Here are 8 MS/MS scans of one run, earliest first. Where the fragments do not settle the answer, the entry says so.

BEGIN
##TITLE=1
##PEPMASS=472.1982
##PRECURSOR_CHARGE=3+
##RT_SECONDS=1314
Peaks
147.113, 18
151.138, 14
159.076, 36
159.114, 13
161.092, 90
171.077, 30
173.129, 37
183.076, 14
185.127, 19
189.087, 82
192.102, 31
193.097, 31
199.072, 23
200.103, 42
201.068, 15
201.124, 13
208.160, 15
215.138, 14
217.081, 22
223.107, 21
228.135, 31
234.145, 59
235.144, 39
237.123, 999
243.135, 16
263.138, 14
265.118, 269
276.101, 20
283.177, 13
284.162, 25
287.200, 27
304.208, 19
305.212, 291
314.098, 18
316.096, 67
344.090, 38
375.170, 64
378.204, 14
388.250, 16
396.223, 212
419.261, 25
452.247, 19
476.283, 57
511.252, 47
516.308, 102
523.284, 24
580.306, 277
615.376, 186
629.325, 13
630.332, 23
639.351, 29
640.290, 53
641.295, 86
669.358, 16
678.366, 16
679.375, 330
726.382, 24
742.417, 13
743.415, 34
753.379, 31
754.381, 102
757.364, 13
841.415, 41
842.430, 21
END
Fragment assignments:
  147.11 y(1)
  234.15 y(2)
  316.10 a(2)
  344.09 b(2)
  476.28 y(3)
  639.35 y(4)
  726.38 y(5)
Possible peptides:
- DC[+125.0477]ESESYK[+114.0429]SK (confidence 90%)

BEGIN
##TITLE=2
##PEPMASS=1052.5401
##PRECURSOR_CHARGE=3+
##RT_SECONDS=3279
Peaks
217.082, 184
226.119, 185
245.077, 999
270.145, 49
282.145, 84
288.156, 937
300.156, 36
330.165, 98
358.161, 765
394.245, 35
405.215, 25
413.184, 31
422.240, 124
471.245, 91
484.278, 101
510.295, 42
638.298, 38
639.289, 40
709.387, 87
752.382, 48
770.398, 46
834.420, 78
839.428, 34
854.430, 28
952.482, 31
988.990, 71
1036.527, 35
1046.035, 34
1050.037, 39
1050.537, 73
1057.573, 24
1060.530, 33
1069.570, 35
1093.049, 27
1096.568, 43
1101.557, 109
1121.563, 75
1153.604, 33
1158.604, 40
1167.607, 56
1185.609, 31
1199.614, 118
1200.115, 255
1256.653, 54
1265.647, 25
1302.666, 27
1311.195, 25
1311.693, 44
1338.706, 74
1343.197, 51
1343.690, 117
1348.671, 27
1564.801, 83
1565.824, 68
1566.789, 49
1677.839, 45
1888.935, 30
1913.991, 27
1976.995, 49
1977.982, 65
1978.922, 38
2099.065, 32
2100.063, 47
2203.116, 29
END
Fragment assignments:
  217.08 a(2)
  226.12 int PQ
  245.08 b(2)
  270.15 y(3)-H2O
  282.15 int PTT-H2O
  288.16 y(3)
  300.16 int PTT
  330.17 a(3)
  358.16 b(3)
  413.18 int PPAM(+15.99)
  422.24 int PQPV
  471.25 b(4)
  484.28 y(5)
  510.30 int PTTPI
  638.30 int PPAM(+15.99)PQ
  709.39 y(7)
  752.38 b(7)-H2O
  770.40 b(7)
  1057.57 y(11)-CH4SO
  1121.56 y(11)
  1343.20 y(25)^2
  1343.69 y(25)^2 isotope
  1566.79 b(15)
Possible peptides:
- DEILPTTPISEQKGGK(+114.04)PEPPAM(+15.99)PQPVPTA (confidence 60%)
- DEILPTTPISEQK(+114.04)GGKPEPPAM(+15.99)PQPVPTA (confidence 30%)
Localization is not certain.

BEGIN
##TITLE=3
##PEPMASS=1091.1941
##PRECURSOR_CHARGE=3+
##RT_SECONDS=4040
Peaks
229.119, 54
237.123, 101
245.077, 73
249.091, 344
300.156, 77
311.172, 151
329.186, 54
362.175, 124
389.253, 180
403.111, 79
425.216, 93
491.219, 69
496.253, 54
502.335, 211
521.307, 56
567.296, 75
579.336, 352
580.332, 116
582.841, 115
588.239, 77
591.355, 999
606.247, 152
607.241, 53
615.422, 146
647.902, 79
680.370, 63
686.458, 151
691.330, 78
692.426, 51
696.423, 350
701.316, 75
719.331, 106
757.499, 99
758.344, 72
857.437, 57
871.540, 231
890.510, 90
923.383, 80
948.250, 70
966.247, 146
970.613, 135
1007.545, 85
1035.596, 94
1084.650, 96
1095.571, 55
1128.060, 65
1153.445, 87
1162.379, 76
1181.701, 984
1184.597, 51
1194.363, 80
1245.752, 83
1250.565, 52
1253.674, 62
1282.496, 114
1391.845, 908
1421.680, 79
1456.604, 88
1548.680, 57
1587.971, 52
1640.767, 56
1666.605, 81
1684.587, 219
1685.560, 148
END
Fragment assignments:
  229.12 int DL
  245.08 int ED
  249.09 b(2)
  311.17 int PNV
  362.18 b(3)
  389.25 y(2)
  403.11 int GDDD
  425.22 int PNVN
  491.22 b(4)
  496.25 int PNVNA
  502.34 y(3)
  521.31 int PLPNV
  582.84 y(10)-NH3^2
  588.24 b(5)-H2O
  591.36 y(10)^2
  606.25 b(5)
  615.42 y(4)
  647.90 y(11)^2
  686.46 y(5)
  696.42 y(12)^2
  701.32 b(6)-H2O
  719.33 b(6)
  757.50 y(6)
  758.34 b(7)-H2O
  871.54 y(7)
  923.38 b(8)
  970.61 y(8)
  1084.65 y(9)
  1153.45 b(10)
  1181.70 y(10)
  1282.50 b(11)
  1391.85 y(12)
  1587.97 y(14)
  1666.61 b(15)-H2O
  1684.59 b(15)
Possible peptides:
- TM(+15.99)LEDLGM(+15.99)DDEGDDDPVPLPNVNAAILK(+114.04)K (confidence 90%)

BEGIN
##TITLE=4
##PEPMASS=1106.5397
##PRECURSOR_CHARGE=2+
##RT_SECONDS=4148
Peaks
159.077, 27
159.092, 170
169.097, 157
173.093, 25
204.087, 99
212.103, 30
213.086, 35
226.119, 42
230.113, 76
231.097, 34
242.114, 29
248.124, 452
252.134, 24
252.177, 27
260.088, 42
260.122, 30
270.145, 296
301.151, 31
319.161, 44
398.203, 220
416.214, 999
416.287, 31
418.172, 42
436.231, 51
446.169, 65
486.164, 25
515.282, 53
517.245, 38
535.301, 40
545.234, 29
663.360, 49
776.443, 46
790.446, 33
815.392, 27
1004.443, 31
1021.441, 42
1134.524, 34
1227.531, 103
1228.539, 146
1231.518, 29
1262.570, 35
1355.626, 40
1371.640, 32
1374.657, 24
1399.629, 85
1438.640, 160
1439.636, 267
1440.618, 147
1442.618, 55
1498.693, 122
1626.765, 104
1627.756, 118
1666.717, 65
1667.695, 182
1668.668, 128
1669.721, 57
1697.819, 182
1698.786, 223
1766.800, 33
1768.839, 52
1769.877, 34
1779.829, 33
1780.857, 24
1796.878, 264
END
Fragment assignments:
  159.08 b(2)
  169.10 int PA
  173.09 int AT
  230.11 y(2)-H2O
  231.10 y(2)-NH3
  242.11 b(3)-H2O
  248.12 y(2)
  252.13 int PAT-H2O
  260.12 b(3)
  270.15 int PAT
  301.15 y(3)-H2O
  319.16 y(3)
  398.20 y(4)-H2O
  416.21 y(4)
  436.23 int HVQA
  486.16 int C[+125.0477]EQ
  515.28 y(5)
  1021.44 b(8)
  1134.52 b(9)
  1262.57 b(10)
  1371.64 a(11)
  1399.63 b(11)
  1498.69 b(12)
  1626.77 b(13)
  1627.76 b(13) isotope
  1697.82 b(14)
  1779.83 b(15)-NH3
  1796.88 b(15)
Possible peptides:
- SATYC[+125.0477]EQLLQHVQAVPATQ (confidence 90%)

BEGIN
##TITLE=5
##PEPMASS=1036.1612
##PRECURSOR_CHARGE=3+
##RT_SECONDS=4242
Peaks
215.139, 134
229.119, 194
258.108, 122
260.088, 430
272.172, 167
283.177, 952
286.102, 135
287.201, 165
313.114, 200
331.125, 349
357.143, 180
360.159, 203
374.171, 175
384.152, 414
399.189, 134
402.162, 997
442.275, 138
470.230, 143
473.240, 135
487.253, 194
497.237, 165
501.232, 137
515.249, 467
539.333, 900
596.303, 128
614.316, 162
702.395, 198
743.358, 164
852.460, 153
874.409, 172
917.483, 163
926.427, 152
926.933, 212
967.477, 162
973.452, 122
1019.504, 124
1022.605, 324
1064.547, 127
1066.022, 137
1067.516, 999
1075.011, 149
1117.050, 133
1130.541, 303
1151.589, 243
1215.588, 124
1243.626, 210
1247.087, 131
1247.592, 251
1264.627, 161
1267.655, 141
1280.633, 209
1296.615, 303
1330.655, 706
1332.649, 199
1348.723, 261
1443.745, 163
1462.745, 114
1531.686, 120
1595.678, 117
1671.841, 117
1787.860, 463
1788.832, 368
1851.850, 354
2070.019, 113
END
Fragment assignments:
  229.12 int VE
  258.11 int DAA
  260.09 b(3)
  283.18 int PGK
  313.11 b(4)-H2O
  331.13 b(4)
  360.16 int VEM
  384.15 b(5)-H2O
  402.16 b(5)
  442.28 y(4)
  487.25 a(6)
  497.24 b(6)-H2O
  515.25 b(6)
  539.33 y(5)
  596.30 b(7)-H2O
  614.32 b(7)
  702.40 y(6)
  743.36 b(8)
  874.41 b(9)
  917.48 y(8)
  926.43 y(15)^2
  926.93 y(15)^2 isotope
  973.45 b(10)
  1064.55 y(9)
  1067.52 y(18)^2
  1117.05 y(19)^2
  1151.59 y(10)
  1247.09 y(21)^2
  1247.59 y(21)^2 isotope
  1264.63 y(22)-CH4SO^2
  1280.63 y(11)
  1296.62 y(22)^2
  1851.85 y(15)
  2070.02 y(18)-CH4SO
Possible peptides:
- SGDAAIVEMVPGKPM[+15.9949]C[+125.0477]VESFSQYPPLGR (confidence 90%)

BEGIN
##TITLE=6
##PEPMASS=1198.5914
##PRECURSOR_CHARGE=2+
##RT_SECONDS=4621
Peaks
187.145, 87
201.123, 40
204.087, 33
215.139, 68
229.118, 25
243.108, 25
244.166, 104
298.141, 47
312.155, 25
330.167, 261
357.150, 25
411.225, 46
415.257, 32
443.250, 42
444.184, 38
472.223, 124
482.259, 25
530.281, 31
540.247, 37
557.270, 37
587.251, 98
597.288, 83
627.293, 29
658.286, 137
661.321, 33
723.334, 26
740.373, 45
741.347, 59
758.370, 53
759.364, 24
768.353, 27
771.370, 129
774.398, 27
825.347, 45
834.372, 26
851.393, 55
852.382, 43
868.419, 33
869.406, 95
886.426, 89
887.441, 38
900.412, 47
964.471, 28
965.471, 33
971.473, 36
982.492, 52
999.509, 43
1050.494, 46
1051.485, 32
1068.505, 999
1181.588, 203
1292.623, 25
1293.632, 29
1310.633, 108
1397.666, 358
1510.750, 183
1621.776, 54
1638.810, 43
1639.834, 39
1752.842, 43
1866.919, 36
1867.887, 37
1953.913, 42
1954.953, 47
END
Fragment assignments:
  187.15 a(2)
  201.12 int LS
  215.14 b(2)
  229.12 int LD
  243.11 int NQ
  244.17 y(2)
  298.14 int PAE
  312.16 b(3)-H2O
  330.17 b(3)
  357.15 int NNQ
  411.23 int EIPA
  415.26 a(4)
  443.25 b(4)
  444.18 int SNNQ
  472.22 y(3)
  482.26 int PAELA
  530.28 b(5)
  587.25 y(4)
  597.29 int PAELAD
  627.29 b(6)-NH3
  658.29 y(5)
  741.35 b(7)-NH3
  758.37 b(7)
  771.37 y(6)
  868.42 b(8)-H2O
  869.41 b(8)-NH3
  886.43 b(8)
  900.41 y(7)
  982.49 b(9)-NH3
  999.51 b(9)
  1050.49 y(9)-H2O
  1051.49 y(9)-NH3
  1068.51 y(9)
  1181.59 y(10)
  1292.62 y(11)-H2O
  1293.63 y(11)-H2O isotope
  1310.63 y(11)
  1397.67 y(12)
  1510.75 y(13)
  1621.78 y(14)-NH3
  1638.81 y(14)
  1752.84 y(15)
  1953.91 y(17)
Possible peptides:
- TLDLSNNQLSEIPAELADC[+125.0477]PK (confidence 90%)

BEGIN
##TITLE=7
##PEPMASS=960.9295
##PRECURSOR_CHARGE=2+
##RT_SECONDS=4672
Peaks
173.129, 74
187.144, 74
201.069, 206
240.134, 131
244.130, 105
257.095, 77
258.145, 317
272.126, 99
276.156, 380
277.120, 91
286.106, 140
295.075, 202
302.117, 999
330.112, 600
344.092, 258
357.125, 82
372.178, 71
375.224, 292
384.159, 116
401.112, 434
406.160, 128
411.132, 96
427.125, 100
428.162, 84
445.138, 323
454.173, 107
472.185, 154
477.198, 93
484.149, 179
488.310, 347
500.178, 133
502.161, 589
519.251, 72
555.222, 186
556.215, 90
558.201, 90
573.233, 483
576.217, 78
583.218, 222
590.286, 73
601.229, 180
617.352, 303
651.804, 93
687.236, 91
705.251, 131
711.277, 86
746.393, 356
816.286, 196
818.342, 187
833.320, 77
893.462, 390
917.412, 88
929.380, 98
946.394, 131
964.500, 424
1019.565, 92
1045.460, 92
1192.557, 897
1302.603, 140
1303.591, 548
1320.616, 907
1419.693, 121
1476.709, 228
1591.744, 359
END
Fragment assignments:
  258.15 y(2)-H2O
  272.13 int DGV
  276.16 y(2)
  277.12 int FE
  302.12 a(2)
  330.11 b(2)
  344.09 int C[+125.0477]D
  357.13 int QC[+125.0477]
  372.18 int EEL
  375.22 y(3)
  401.11 int C[+125.0477]DG
  406.16 int FEE
  427.13 b(3)-H2O
  428.16 int QC[+125.0477]A
  445.14 b(3)
  477.20 int AFEE
  484.15 b(4)-H2O
  488.31 y(4)
  502.16 b(4)
  573.23 a(5)
  576.22 int C[+125.0477]AFE
  583.22 b(5)-H2O
  601.23 b(5)
  617.35 y(5)
  651.80 y(10)-H2O^2
  711.28 b(6)-H2O
  746.39 y(6)
  893.46 y(7)
  964.50 y(8)
  1192.56 y(9)
  1302.60 y(10)-H2O
  1303.59 y(10)-NH3
  1320.62 y(10)
  1419.69 y(11)
  1476.71 y(12)
  1591.74 y(13)
Possible peptides:
- TC[+125.0477]DGVQC[+125.0477]AFEELVEK (confidence 90%)

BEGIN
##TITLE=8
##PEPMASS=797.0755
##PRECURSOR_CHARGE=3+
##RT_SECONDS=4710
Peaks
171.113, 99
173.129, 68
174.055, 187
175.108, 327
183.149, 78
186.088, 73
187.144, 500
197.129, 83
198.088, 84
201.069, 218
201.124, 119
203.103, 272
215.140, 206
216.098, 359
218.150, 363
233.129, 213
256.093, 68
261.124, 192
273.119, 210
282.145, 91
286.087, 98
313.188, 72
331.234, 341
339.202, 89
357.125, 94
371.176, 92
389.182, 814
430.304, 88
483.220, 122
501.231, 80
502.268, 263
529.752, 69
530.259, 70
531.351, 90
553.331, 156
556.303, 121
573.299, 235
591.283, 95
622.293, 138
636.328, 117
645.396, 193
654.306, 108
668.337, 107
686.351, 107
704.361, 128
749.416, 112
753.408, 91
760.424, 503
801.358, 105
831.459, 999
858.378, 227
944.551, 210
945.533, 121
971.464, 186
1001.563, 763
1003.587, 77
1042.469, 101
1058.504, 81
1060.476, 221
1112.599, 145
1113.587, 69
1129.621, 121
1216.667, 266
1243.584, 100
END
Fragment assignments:
  171.11 int GI
  175.11 a(2)
  186.09 int QG
  198.09 int SQ-H2O
  201.12 y(2)-NH3
  203.10 b(2)
  216.10 int SQ
  218.15 y(2)
  233.13 int PY-CO
  261.12 int PY
  273.12 int SQG
  282.15 b(3)-H2O
  286.09 int C[+125.0477]G
  313.19 int QIA
  331.23 y(3)
  357.13 int AC[+125.0477]G
  389.18 int PYQ
  430.30 y(4)
  502.27 int PYQI
  531.35 y(5)
  556.30 y(11)-H2O^2
  591.28 b(5)
  645.40 y(6)
  686.35 b(6)-H2O
  704.36 b(6)
  760.42 y(7)
  801.36 int PYQIAC[+125.0477]
  831.46 y(8)
  944.55 y(9)
  1001.56 y(10)
  1042.47 b(9)-H2O
  1060.48 b(9)
  1112.60 y(11)-NH3
  1129.62 y(11)
  1216.67 y(12)
  1243.58 b(11)-NH3
Possible peptides:
- TTPYQIAC[+125.0477]GISQGLADNTVIAK (confidence 90%)

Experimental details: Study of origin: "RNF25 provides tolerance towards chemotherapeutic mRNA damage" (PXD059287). Sample origin: Homo sapiens. SILAC HAP1 lysates (RIPA, 500 mM NaCl, sonication) pooled 1:1:1, acetone precipitated, trypsin digested; diGly antibody or TiO2 enrichment, SCX fractionation, StageTips; nanoLC C18 55 cm, DDA top15 HCD on Orbitrap. The sample: strain: HAP1; material: cells; dose: 5 µM; time: 4 hours; extract: diGly (ubiquitin remnant) peptide enrichment. Enzyme: trypsin. The instrument in this experiment was Q Exactive Plus; ions were fragmented by HCD.